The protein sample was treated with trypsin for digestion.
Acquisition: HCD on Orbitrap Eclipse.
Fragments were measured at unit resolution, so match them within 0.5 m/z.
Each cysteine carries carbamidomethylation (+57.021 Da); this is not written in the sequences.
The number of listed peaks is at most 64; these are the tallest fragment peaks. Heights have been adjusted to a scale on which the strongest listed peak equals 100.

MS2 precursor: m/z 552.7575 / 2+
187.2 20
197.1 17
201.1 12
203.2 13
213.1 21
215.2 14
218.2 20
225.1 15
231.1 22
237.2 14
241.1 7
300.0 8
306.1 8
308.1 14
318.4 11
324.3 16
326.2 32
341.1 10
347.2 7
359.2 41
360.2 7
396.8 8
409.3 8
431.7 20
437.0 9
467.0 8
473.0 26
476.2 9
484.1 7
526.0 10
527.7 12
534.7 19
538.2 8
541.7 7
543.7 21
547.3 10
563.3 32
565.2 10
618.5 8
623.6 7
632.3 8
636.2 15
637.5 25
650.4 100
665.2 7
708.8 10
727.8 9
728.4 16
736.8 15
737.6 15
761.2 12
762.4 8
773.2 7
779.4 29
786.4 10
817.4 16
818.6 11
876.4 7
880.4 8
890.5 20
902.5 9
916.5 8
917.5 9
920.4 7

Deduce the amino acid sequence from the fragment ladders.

With m/z 552.7575 and charge 2+, the precursor has a neutral mass of 1103.500 Da.

We read the y series from the C-terminus, starting from water plus a proton (19.018):
y2 218.2: +199.2 = possibly A + K/Q
y3 347.2: +129.0 = E
y4 476.2: +129.0 = E
y5 563.3: +87.1 = S
y6 650.4: +87.1 = S
y7 779.4: +129.0 = E
y8 880.4: +101.0 = T
Remaining mass between the last y ion and MH+: 224.1 = possibly H + S

From the N-terminus, the b series, with one proton (1.007) as its origin:
b2 225.1: +224.1 = possibly H + S
b3 326.2: +101.1 = T

So far the sequence reads <224.1>TESSEE<199.2>, with masses in place of the unread parts.

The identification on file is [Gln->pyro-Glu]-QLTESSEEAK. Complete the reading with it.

224.1 = [Gln->pyro-Glu]-QL (calculated 224.116)
199.2 = AK (calculated 199.132)
Peptide mass: 1103.498 Da (calculated).

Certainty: firm, 99%
Ion assignments:
m/z 201.1: y2-17
m/z 218.2: y2
m/z 225.1: b2
m/z 326.2: b3
m/z 347.2: y3
m/z 476.2: y4
m/z 543.7: precursor-18^2
m/z 563.3: y5
m/z 650.4: y6
m/z 779.4: y7
m/z 880.4: y8